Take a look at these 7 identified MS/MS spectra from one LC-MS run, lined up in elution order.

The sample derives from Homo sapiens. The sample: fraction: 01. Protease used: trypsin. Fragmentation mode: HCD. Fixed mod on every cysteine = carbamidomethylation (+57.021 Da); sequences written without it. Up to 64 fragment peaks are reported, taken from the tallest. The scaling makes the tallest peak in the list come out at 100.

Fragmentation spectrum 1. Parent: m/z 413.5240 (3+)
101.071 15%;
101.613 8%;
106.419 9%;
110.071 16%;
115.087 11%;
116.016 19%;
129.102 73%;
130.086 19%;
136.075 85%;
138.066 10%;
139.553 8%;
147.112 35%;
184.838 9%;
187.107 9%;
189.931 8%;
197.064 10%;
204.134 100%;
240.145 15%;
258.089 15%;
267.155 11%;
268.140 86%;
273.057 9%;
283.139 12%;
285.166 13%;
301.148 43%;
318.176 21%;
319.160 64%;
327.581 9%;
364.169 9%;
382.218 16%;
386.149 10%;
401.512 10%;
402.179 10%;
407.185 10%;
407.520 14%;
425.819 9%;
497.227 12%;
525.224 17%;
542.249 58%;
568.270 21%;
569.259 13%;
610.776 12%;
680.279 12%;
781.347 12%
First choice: QRPCQSYN(+0.98)GK [90%]; else QRPCQ(+0.98)SYNGK [10%]
The doubt is over which residue is modified.
Organism: Homo sapiens
Explained peaks (top candidate):
101.071 15% [a1];
101.613 8% [none];
106.419 9% [none];
110.071 16% [none];
115.087 11% [none];
116.016 19% [none];
129.102 73% [y1-H2O];
130.086 19% [y1-NH3];
136.075 85% [imm(Y)];
138.066 10% [none];
139.553 8% [none];
147.112 35% [y1];
184.838 9% [none];
187.107 9% [y2-NH3];
189.931 8% [none];
197.064 10% [none];
204.134 100% [y2];
240.145 15% [none];
258.089 15% [int PC];
267.155 11% [b2-H2O];
268.140 86% [b2-NH3];
273.057 9% [none];
283.139 12% [none];
285.166 13% [b2];
301.148 43% [y3-H2O];
318.176 21% [none];
319.160 64% [y3];
327.581 9% [none];
364.169 9% [none];
382.218 16% [b3];
386.149 10% [int PCQ];
401.512 10% [none];
402.179 10% [none];
407.185 10% [none];
407.520 14% [parent-H2O+++];
425.819 9% [none];
497.227 12% [none];
525.224 17% [b4-NH3];
542.249 58% [b4];
568.270 21% [none];
569.259 13% [y5];
610.776 12% [none];
680.279 12% [none];
781.347 12% [none]

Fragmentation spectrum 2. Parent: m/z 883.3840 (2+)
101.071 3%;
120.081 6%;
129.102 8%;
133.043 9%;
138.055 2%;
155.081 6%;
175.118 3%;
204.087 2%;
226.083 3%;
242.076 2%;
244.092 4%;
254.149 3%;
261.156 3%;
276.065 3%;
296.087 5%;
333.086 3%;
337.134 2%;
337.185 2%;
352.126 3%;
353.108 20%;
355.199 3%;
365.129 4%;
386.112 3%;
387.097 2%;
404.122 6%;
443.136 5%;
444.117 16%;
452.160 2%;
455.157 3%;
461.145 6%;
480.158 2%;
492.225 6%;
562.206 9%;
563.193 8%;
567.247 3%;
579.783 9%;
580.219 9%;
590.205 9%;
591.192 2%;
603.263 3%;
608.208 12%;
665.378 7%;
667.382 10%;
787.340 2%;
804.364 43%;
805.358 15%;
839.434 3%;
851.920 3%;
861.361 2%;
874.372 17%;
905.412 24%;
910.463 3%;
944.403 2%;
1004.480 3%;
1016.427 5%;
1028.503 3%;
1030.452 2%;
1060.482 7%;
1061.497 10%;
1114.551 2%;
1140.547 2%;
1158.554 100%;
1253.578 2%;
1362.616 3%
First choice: QN(+0.98)CGFPGVTPSQCANK [90%]; else Q(+0.98)NCGFPGVTPSQCANK [5%]
The doubt is over which residue is modified.
Organism: Homo sapiens
Explained peaks (top candidate):
101.071 3% [a1];
120.081 6% [imm(F)];
129.102 8% [y1-H2O];
133.043 9% [imm(C(cam))];
138.055 2% [none];
155.081 6% [int PG];
175.118 3% [none];
204.087 2% [none];
226.083 3% [b2-H2O];
242.076 2% [none];
244.092 4% [b2];
254.149 3% [int PGV];
261.156 3% [y2];
276.065 3% [int N(+0.98)C];
296.087 5% [none];
333.086 3% [int N(+0.98)CG];
337.134 2% [none];
337.185 2% [none];
352.126 3% [none];
353.108 20% [none];
355.199 3% [int PGVT];
365.129 4% [int CGF];
386.112 3% [b3-H2O];
387.097 2% [b3-NH3];
404.122 6% [b3];
443.136 5% [b4-H2O];
444.117 16% [b4-NH3];
452.160 2% [none];
455.157 3% [none];
461.145 6% [b4];
480.158 2% [none];
492.225 6% [y4];
562.206 9% [none];
563.193 8% [none];
567.247 3% [none];
579.783 9% [y11++];
580.219 9% [a5];
590.205 9% [b5-H2O];
591.192 2% [b5-NH3];
603.263 3% [y5-NH3];
608.208 12% [b5];
665.378 7% [none];
667.382 10% [none];
787.340 2% [y7-NH3];
804.364 43% [y7];
805.358 15% [none];
839.434 3% [none];
851.920 3% [none];
861.361 2% [b8];
874.372 17% [parent-H2O++];
905.412 24% [y8];
910.463 3% [none];
944.403 2% [b9-H2O];
1004.480 3% [y9];
1016.427 5% [none];
1028.503 3% [none];
1030.452 2% [none];
1060.482 7% [none];
1061.497 10% [y10];
1114.551 2% [none];
1140.547 2% [y11-H2O];
1158.554 100% [y11];
1253.578 2% [none];
1362.616 3% [none]

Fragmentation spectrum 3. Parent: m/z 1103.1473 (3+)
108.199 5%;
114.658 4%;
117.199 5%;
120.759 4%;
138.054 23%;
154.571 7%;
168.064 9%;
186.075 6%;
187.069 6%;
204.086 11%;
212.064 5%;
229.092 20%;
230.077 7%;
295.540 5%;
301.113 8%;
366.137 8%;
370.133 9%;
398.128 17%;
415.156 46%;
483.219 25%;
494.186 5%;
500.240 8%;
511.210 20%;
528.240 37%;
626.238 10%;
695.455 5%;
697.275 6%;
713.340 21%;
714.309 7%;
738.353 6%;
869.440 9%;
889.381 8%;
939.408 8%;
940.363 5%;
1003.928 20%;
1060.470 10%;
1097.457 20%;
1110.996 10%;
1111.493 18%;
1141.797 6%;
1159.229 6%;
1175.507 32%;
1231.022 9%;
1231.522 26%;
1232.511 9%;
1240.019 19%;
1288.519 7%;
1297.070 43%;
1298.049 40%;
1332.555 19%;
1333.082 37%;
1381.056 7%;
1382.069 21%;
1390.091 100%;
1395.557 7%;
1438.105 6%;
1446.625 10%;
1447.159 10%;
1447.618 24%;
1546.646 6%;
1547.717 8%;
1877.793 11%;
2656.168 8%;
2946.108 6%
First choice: ADNNIDANEETLETDDTTICSDRPPENEK with an M+1 precursor [90%]
Organism: Homo sapiens
Explained peaks:
108.199 5% [none];
114.658 4% [none];
117.199 5% [none];
120.759 4% [none];
138.054 23% [none];
154.571 7% [none];
168.064 9% [none];
186.075 6% [none];
187.069 6% [b2];
204.086 11% [none];
212.064 5% [none];
229.092 20% [int NN];
230.077 7% [int DN];
295.540 5% [none];
301.113 8% [b3];
366.137 8% [none];
370.133 9% [none];
398.128 17% [b4-NH3];
415.156 46% [b4];
483.219 25% [none];
494.186 5% [none];
500.240 8% [a5];
511.210 20% [b5-NH3];
528.240 37% [b5];
626.238 10% [b6-NH3];
695.455 5% [none];
697.275 6% [b7-NH3];
713.340 21% [y6];
714.309 7% [b7];
738.353 6% [none];
869.440 9% [y7];
889.381 8% [none];
939.408 8% [y16++];
940.363 5% [b9-NH3];
1003.928 20% [y17++];
1060.470 10% [y18++];
1097.457 20% [none];
1110.996 10% [y19++];
1111.493 18% [y19++ M+1];
1141.797 6% [none];
1159.229 6% [none];
1175.507 32% [y20++];
1231.022 9% [y21-H2O++];
1231.522 26% [y10];
1232.511 9% [none];
1240.019 19% [y21++];
1288.519 7% [b23-H2O++];
1297.070 43% [y22++];
1298.049 40% [none];
1332.555 19% [y23++];
1333.082 37% [none];
1381.056 7% [y24-H2O++];
1382.069 21% [none];
1390.091 100% [y24++];
1395.557 7% [none];
1438.105 6% [y25-NH3++];
1446.625 10% [y25++];
1447.159 10% [none];
1447.618 24% [none];
1546.646 6% [none];
1547.717 8% [none];
1877.793 11% [y16];
2656.168 8% [none];
2946.108 6% [none]

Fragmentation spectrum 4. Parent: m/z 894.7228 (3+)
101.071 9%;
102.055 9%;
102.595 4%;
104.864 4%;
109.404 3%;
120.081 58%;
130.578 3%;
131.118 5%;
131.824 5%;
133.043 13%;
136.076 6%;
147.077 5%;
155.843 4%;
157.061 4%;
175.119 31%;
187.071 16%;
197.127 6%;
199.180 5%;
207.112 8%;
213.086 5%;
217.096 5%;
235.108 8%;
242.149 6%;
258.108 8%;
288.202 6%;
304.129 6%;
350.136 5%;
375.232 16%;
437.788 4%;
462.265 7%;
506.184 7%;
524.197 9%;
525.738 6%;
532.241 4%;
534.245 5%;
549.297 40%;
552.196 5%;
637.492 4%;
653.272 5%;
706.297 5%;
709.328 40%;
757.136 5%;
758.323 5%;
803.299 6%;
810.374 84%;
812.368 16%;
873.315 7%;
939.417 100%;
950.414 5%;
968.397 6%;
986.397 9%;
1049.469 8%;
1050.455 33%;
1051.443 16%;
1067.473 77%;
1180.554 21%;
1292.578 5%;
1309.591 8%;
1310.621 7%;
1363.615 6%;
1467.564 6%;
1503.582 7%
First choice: FSSSDFSDLSNGEELQETCSSSLR [99%]
Organism: Homo sapiens
Explained peaks:
101.071 9% [imm(Q)];
102.055 9% [imm(E)];
102.595 4% [none];
104.864 4% [none];
109.404 3% [none];
120.081 58% [imm(F)];
130.578 3% [none];
131.118 5% [none];
131.824 5% [none];
133.043 13% [imm(C(cam))];
136.076 6% [none];
147.077 5% [none];
155.843 4% [none];
157.061 4% [none];
175.119 31% [y1];
187.071 16% [int GE];
197.127 6% [none];
199.180 5% [none];
207.112 8% [a2];
213.086 5% [none];
217.096 5% [b2-H2O];
235.108 8% [b2];
242.149 6% [int LQ];
258.108 8% [int QE];
288.202 6% [y2];
304.129 6% [b3-H2O];
350.136 5% [int SDF];
375.232 16% [y3];
437.788 4% [none];
462.265 7% [y4];
506.184 7% [b5-H2O];
524.197 9% [b5];
525.738 6% [none];
532.241 4% [none];
534.245 5% [y9++];
549.297 40% [y5];
552.196 5% [none];
637.492 4% [none];
653.272 5% [none];
706.297 5% [none];
709.328 40% [y6];
757.136 5% [none];
758.323 5% [none];
803.299 6% [none];
810.374 84% [y7];
812.368 16% [none];
873.315 7% [b8];
939.417 100% [y8];
950.414 5% [none];
968.397 6% [b9-H2O];
986.397 9% [b9];
1049.469 8% [y9-H2O];
1050.455 33% [y9-NH3];
1051.443 16% [none];
1067.473 77% [y9];
1180.554 21% [y10];
1292.578 5% [y11-NH3];
1309.591 8% [y11];
1310.621 7% [none];
1363.615 6% [none];
1467.564 6% [none];
1503.582 7% [none]

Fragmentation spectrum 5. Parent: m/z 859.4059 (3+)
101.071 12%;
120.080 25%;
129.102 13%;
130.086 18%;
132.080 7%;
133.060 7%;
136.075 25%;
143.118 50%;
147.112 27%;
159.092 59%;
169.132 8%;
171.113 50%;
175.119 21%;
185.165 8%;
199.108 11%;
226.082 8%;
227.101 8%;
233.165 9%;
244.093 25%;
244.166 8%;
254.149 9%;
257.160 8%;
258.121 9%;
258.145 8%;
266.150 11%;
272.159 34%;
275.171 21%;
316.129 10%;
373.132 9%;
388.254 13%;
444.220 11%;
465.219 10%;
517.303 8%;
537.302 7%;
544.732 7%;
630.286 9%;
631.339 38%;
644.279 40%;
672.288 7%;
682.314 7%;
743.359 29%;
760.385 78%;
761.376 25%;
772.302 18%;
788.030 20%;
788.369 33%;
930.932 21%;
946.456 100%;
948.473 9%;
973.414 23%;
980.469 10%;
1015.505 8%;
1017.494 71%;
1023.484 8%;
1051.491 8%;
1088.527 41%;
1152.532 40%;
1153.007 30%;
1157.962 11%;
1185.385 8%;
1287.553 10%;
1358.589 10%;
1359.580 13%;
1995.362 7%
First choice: GLTPPASYNLDDDQAAWENELQK with an M+1 precursor [90%]
Organism: Homo sapiens
Explained peaks:
101.071 12% [imm(Q)];
120.080 25% [none];
129.102 13% [y1-H2O];
130.086 18% [y1-NH3];
132.080 7% [none];
133.060 7% [none];
136.075 25% [imm(Y)];
143.118 50% [a2];
147.112 27% [y1];
159.092 59% [imm(W)];
169.132 8% [none];
171.113 50% [b2];
175.119 21% [none];
185.165 8% [none];
199.108 11% [int TP];
226.082 8% [none];
227.101 8% [none];
233.165 9% [none];
244.093 25% [int DQ];
244.166 8% [a3];
254.149 9% [b3-H2O];
257.160 8% [y2-H2O];
258.121 9% [int AW];
258.145 8% [y2-NH3];
266.150 11% [int PPA];
272.159 34% [b3];
275.171 21% [y2];
316.129 10% [int WE];
373.132 9% [int ENE];
388.254 13% [y3];
444.220 11% [none];
465.219 10% [y7-NH3++];
517.303 8% [y4];
537.302 7% [b6];
544.732 7% [none];
630.286 9% [int PPASYN];
631.339 38% [y5];
644.279 40% [none];
672.288 7% [none];
682.314 7% [none];
743.359 29% [y6-NH3];
760.385 78% [y6];
761.376 25% [none];
772.302 18% [none];
788.030 20% [none];
788.369 33% [none];
930.932 21% [none];
946.456 100% [y7];
948.473 9% [none];
973.414 23% [none];
980.469 10% [none];
1015.505 8% [none];
1017.494 71% [y8];
1023.484 8% [none];
1051.491 8% [none];
1088.527 41% [y9];
1152.532 40% [y20++];
1153.007 30% [none];
1157.962 11% [none];
1185.385 8% [none];
1287.553 10% [none];
1358.589 10% [none];
1359.580 13% [b13];
1995.362 7% [none]

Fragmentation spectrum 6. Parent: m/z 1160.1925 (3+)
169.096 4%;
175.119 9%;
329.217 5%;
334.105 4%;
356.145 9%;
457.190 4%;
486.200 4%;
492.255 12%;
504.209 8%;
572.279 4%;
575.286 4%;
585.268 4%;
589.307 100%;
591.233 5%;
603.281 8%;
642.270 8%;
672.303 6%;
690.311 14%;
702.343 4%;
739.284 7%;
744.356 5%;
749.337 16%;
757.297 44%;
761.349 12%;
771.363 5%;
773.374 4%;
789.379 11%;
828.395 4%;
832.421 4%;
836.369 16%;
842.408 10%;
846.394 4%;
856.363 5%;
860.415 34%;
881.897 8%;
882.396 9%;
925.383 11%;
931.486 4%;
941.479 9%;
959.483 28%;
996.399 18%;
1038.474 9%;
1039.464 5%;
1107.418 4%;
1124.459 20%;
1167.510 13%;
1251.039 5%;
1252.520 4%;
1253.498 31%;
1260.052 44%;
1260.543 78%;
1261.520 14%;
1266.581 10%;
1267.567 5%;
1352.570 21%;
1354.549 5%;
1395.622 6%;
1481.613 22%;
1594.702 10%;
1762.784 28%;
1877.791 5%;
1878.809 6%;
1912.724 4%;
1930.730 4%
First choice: VSGISMDVAVPEETGQDPALEVEQCSCPPGYR with an M+1 precursor [90%]
Organism: Homo sapiens
Explained peaks:
169.096 4% [b2-H2O];
175.119 9% [y1];
329.217 5% [none];
334.105 4% [int SMD];
356.145 9% [int PEE];
457.190 4% [int PEET];
486.200 4% [none];
492.255 12% [y4];
504.209 8% [none];
572.279 4% [y5-NH3];
575.286 4% [b6];
585.268 4% [none];
589.307 100% [y5];
591.233 5% [none];
603.281 8% [none];
642.270 8% [int PEETGQ];
672.303 6% [b7-H2O];
690.311 14% [b7];
702.343 4% [none];
739.284 7% [none];
744.356 5% [none];
749.337 16% [y6];
757.297 44% [none];
761.349 12% [none];
771.363 5% [b8-H2O];
773.374 4% [none];
789.379 11% [b8];
828.395 4% [none];
832.421 4% [a9];
836.369 16% [y7];
842.408 10% [b9-H2O];
846.394 4% [none];
856.363 5% [none];
860.415 34% [b9];
881.897 8% [y15++];
882.396 9% [y15++ M+1];
925.383 11% [none];
931.486 4% [a10];
941.479 9% [b10-H2O];
959.483 28% [b10];
996.399 18% [y8];
1038.474 9% [none];
1039.464 5% [none];
1107.418 4% [none];
1124.459 20% [y9];
1167.510 13% [none];
1251.039 5% [y22-H2O++];
1252.520 4% [none];
1253.498 31% [y10];
1260.052 44% [y22++];
1260.543 78% [y22++ M+1];
1261.520 14% [none];
1266.581 10% [none];
1267.567 5% [none];
1352.570 21% [y11];
1354.549 5% [none];
1395.622 6% [none];
1481.613 22% [y12];
1594.702 10% [y13];
1762.784 28% [y15];
1877.791 5% [none];
1878.809 6% [none];
1912.724 4% [none];
1930.730 4% [none]

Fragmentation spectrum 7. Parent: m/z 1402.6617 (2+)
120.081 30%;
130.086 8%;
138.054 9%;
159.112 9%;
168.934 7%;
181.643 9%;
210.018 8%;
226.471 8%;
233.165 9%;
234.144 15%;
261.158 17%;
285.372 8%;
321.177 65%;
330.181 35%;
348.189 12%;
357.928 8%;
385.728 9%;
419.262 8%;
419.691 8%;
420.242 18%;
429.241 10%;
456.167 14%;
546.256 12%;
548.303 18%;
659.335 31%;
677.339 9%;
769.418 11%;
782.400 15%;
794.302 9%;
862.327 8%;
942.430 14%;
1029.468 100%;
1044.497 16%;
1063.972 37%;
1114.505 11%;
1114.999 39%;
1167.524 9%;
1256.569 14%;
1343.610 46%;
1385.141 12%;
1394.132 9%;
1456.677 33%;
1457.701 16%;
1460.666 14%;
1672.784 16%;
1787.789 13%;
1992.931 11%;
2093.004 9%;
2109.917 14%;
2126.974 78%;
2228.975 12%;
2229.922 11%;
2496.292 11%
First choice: FLSVETPENDSQLSNISCSFQVSSK with an M+1 precursor [90%]
Organism: Homo sapiens
Explained peaks:
120.081 30% [imm(F)];
130.086 8% [y1-NH3];
138.054 9% [none];
159.112 9% [none];
168.934 7% [none];
181.643 9% [none];
210.018 8% [none];
226.471 8% [none];
233.165 9% [a2];
234.144 15% [y2];
261.158 17% [b2];
285.372 8% [none];
321.177 65% [y3];
330.181 35% [b3-H2O];
348.189 12% [b3];
357.928 8% [none];
385.728 9% [none];
419.262 8% [none];
419.691 8% [none];
420.242 18% [y4];
429.241 10% [b4-H2O];
456.167 14% [int PEND];
546.256 12% [none];
548.303 18% [y5];
659.335 31% [b6-H2O];
677.339 9% [b6];
769.418 11% [none];
782.400 15% [y7];
794.302 9% [none];
862.327 8% [none];
942.430 14% [y8];
1029.468 100% [y9];
1044.497 16% [none];
1063.972 37% [y19++];
1114.505 11% [y20++];
1114.999 39% [y20++ M+1];
1167.524 9% [none];
1256.569 14% [y11];
1343.610 46% [y12];
1385.141 12% [none];
1394.132 9% [none];
1456.677 33% [y13];
1457.701 16% [none];
1460.666 14% [b13];
1672.784 16% [none];
1787.789 13% [none];
1992.931 11% [none];
2093.004 9% [none];
2109.917 14% [y19-NH3];
2126.974 78% [y19];
2228.975 12% [none];
2229.922 11% [none];
2496.292 11% [none]